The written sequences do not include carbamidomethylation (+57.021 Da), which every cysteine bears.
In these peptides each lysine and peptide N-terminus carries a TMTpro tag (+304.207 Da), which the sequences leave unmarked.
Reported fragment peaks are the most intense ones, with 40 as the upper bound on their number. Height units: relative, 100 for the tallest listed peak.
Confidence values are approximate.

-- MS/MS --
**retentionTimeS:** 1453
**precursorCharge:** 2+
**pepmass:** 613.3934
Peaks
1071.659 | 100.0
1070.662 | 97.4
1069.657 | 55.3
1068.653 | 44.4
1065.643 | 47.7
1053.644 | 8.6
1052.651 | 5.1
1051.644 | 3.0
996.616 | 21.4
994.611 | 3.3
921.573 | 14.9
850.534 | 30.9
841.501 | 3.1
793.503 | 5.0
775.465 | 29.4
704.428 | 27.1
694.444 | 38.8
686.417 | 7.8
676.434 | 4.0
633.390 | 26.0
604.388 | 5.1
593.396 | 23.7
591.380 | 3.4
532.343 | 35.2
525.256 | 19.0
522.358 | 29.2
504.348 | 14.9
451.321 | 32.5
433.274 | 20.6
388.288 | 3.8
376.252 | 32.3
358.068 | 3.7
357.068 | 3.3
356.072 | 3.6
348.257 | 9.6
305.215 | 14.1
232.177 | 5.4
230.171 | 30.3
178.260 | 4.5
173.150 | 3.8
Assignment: AGVTAAK
How sure: near certain, 99%
PTMs: only the fixed ones
Calculated mass: 1224.7687 Da
Matched intensity: 44%
Bonds covered: 6 of 6
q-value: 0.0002
Stretches of unproven order: none
Explained peaks:
y1: 451.32
y2: 522.36
y3: 593.40
y4: 694.44
y6: 850.53
b1: 376.25
b2: 433.27
b3: 532.34
b4: 633.39
b5: 704.43
b6: 775.47
y4-18: 676.43
b5-18: 686.42
a1: 348.26
a3: 504.35
prec-18(2+): 604.39
tag ion: 305.22

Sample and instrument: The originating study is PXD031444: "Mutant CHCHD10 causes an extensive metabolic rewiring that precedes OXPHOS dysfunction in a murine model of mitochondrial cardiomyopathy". The origin of the sample is Mus musculus. Conditions of this sample: material: heart. Proteolytic enzyme: trypsin. Mass spectrometer Orbitrap Fusion Lumos, fragmentation HCD.